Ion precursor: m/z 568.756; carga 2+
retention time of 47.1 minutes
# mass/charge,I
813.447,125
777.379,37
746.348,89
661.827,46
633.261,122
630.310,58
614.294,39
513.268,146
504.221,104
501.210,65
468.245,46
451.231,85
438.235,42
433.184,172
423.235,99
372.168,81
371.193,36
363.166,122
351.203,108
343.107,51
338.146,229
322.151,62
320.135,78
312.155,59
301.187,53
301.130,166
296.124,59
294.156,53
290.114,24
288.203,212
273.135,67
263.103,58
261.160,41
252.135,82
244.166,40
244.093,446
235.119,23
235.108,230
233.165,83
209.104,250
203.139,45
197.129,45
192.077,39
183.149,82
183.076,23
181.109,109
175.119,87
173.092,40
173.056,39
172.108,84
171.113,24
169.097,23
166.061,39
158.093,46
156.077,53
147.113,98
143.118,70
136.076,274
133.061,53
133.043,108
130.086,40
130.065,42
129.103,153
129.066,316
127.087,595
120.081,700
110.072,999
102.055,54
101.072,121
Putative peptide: AGDFLEAHYN (prob. 99%)
Modifications: none | Intensity explained: 61% | Neutral mass: 1135.497 Da
Assignments:
m/z 110.072: imm. H
m/z 120.081: imm. F
m/z 244.093: b3
m/z 129.066: b2
m/z 136.076: imm. Y
m/z 209.104: int AH
m/z 235.108: int DF-CO
m/z 338.146: int EAH
m/z 433.184: y3
m/z 301.130: int HY
m/z 633.261: y5
m/z 101.072: a2
m/z 181.109: int AH-CO
m/z 504.221: y4
m/z 746.348: y6
m/z 451.231: int LEAH
m/z 233.165: int FL-CO
m/z 372.168: int AHY
m/z 320.135: int EAH-H2O
m/z 273.135: int HY-CO
m/z 501.210: int EAHY
m/z 296.124: y2
m/z 263.103: int DF
m/z 102.055: imm. E
m/z 133.061: y1
m/z 261.160: int FL
m/z 173.056: int GD

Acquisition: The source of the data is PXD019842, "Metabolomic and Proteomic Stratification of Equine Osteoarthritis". The biological material was derived from Equus caballus. The sample: material: synovial fluid; extract: ProteoMiner depleted. Proteins were cut into peptides with trypsin. The spectra were recorded on Q Exactive.